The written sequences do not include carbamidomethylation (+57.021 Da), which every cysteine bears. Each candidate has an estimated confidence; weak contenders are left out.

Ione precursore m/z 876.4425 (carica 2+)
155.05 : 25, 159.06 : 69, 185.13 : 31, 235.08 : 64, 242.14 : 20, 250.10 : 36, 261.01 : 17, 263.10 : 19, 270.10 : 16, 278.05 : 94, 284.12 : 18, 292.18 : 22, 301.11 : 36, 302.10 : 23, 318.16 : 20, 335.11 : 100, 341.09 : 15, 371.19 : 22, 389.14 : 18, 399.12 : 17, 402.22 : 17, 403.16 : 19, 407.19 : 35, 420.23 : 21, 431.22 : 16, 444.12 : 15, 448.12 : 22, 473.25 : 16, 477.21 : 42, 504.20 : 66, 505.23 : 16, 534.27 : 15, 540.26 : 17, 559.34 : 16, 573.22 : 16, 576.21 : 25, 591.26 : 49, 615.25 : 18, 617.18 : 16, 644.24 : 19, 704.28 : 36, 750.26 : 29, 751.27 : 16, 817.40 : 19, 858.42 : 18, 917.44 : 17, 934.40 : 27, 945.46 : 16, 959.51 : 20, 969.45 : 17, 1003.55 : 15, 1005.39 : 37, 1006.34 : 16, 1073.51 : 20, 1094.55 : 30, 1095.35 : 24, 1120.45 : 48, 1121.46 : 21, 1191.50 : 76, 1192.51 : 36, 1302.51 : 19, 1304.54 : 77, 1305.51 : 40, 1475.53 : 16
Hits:
#1 NYGILADATEQVGQHK[Label:13C(6)15N(2)], 99%
Calculated mass: 1750.8730 Da
Species: Homo sapiens
Explained peaks:
m/z 155.05: y1
m/z 250.10: a2
m/z 261.01: b2-NH3
m/z 278.05: b2
m/z 292.18: y2
m/z 318.16: b3-NH3
m/z 335.11: b3
m/z 402.22: y3-H2O
m/z 403.16: y3-NH3
m/z 420.23: y3
m/z 431.22: b4-NH3
m/z 448.12: b4
m/z 477.21: y4
m/z 576.21: y5
m/z 615.25: b6-NH3
m/z 704.28: y6
m/z 917.44: y8-NH3
m/z 934.40: y8
m/z 1005.39: y9
m/z 1006.34: y9 isotope
m/z 1120.45: y10
m/z 1121.46: y10 isotope
m/z 1191.50: y11
m/z 1192.51: y11 isotope
m/z 1304.54: y12
m/z 1305.51: y12 isotope

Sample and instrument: Organism of origin: Homo sapiens. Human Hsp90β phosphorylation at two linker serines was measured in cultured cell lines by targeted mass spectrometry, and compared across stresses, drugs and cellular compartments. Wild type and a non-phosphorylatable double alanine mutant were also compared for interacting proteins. MS used: Orbitrap Fusion. Low-resolution MS/MS; allow 0.5 m/z on fragment masses.